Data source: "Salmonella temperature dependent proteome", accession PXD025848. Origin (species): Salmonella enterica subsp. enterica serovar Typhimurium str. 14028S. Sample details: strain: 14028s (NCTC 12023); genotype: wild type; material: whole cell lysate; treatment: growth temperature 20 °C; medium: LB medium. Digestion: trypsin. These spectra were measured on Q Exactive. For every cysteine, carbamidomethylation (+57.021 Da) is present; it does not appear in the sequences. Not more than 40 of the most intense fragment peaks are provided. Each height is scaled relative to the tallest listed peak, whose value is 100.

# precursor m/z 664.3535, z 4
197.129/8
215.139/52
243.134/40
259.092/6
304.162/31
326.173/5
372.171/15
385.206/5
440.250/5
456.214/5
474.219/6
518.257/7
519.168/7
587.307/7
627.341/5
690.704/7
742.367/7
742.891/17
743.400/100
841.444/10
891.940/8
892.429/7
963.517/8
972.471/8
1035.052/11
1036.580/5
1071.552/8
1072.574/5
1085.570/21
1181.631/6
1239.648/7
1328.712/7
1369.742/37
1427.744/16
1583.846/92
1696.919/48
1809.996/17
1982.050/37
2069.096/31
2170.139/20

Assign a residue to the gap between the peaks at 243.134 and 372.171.
Delta = 129.037; match: glutamate (E) (residue mass 129.043).

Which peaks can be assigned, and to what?
215.139 a2 | 243.134 b2 | 259.092 EE internal | 304.162 y2 | 372.171 b3 | 385.206 IVDG internal | 440.250 DPKV internal | 518.257 y4 | 742.891 y13(2+) | 743.400 y6 | 972.471 y8 | 1035.052 y19(2+) | 1071.552 b10 | 1085.570 y20(2+) | 1181.631 y10-H2O | 1369.742 y12 | 1583.846 b15 | 1696.919 y15 | 1809.996 y16 | 1982.050 y18 | 2069.096 y19 | 2170.139 y20

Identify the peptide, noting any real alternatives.
LEEITSGDLIVDGLKVNDPKVDER 99%

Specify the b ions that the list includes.
b2, b3, b10 and b15.

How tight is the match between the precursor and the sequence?
With a calculated m/z of 664.3525, the error comes to +1.5 ppm.

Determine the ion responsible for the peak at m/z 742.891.
The peak at m/z 742.891 belongs to y13(2+), i.e. the last 13 residues (DGLKVNDPKVDER), charge 2+.

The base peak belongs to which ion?
That peak, m/z 743.400, is y6: the last 6 residues (PKVDER), charge 1+.